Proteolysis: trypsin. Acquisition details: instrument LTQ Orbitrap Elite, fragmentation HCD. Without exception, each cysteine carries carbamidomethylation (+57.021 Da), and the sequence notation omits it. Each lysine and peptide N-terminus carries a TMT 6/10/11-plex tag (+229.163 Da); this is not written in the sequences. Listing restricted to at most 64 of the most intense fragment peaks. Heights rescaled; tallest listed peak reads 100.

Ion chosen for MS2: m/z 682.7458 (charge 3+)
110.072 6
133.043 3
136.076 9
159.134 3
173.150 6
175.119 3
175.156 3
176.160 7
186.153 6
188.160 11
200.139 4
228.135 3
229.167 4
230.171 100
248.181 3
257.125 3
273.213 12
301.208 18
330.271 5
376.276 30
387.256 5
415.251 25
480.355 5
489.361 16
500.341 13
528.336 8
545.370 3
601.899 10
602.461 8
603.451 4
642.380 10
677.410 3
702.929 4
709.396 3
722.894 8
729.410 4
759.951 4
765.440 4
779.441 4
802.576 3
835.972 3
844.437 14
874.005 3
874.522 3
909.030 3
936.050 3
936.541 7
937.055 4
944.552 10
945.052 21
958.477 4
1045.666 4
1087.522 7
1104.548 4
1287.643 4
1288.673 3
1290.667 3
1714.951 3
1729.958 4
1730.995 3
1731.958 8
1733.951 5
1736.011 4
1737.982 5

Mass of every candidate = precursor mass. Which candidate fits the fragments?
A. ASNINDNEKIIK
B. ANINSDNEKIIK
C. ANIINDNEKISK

Choose B, ANINSDNEKIIK. Count the b and y ions that match: 12 for A, 17 for B and 6 for C.

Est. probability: 99%
Fragment ions: 230.17 [whole tag], 273.21 [a1], 301.21 [b1], 376.28 [y1], 387.26 [a2], 415.25 [b2], 480.36 [y4^2+], 489.36 [y2], 500.34 [a3], 528.34 [b3], 601.90 [y6^2+], 642.38 [b4], 702.93 [y8^2+], 722.89 [b9^2+], 729.41 [b5], 759.95 [y9^2+], 779.44 [b10^2+], 835.97 [b11^2+], 844.44 [b6], 958.48 [b7], 1087.52 [b8]